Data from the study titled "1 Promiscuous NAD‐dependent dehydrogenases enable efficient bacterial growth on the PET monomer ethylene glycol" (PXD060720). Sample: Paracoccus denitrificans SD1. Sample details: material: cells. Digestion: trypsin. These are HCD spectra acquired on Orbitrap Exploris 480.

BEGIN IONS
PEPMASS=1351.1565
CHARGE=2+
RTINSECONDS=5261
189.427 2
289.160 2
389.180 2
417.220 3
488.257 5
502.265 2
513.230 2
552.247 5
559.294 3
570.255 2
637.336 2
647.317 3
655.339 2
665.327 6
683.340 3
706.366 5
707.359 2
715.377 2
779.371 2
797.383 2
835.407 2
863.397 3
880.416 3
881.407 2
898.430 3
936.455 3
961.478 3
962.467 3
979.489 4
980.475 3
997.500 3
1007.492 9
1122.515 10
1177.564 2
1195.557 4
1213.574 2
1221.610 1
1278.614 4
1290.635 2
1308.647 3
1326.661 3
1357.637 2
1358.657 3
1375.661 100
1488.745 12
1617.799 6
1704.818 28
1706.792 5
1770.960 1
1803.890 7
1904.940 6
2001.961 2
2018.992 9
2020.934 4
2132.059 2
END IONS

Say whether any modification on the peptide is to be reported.
The answer is no.

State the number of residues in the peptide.
It contains 25 residues.

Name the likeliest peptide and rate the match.
- YTFGTINTVSEIPGVDATEFAAQNR (firm, 99%)

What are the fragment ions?
289.16 y(2)+ | 417.22 y(3)+ | 488.26 y(4)+ | 559.29 y(5)+ | 706.37 y(6)+ | 835.41 y(7)+ | 936.46 y(8)+ | 1007.49 y(9)+ | 1122.52 y(10)+ | 1278.61 y(12)+ | 1375.66 y(13)+ | 1488.75 y(14)+ | 1617.80 y(15)+ | 1704.82 y(16)+ | 1803.89 y(17)+ | 1904.94 y(18)+ | 2018.99 y(19)+ | 2132.06 y(20)+ | 570.26 b(5)+ | 683.34 b(6)+ | 797.38 b(7)+ | 898.43 b(8)+ | 997.50 b(9)+ | 1213.57 b(11)+ | 1326.66 b(12)+ | 1357.64 y(13)-H2O+ | 2001.96 y(19)-NH3+ | 552.25 b(5)-H2O+ | 665.33 b(6)-H2O+ | 779.37 b(7)-H2O+ | 880.42 b(8)-H2O+ | 881.41 b(8)-NH3+ | 979.49 b(9)-H2O+ | 980.48 b(9)-NH3+ | 1195.56 b(11)-H2O+ | 1308.65 b(12)-H2O+

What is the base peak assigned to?
m/z: 1375.661 | Ion: y(13)+ | Description: the last 13 residues (PGVDATEFAAQNR), charge 1+

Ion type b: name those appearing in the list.
b5, b6, b7, b8, b9, b11 and b12.

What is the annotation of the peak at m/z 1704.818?
The ion y(16)+ gives the peak at m/z 1704.818; it corresponds to the last 16 residues (SEIPGVDATEFAAQNR), charge 1+.

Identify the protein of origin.
Outer membrane protein assembly factor BamA (bamA, A1B971), residues 272 to 296.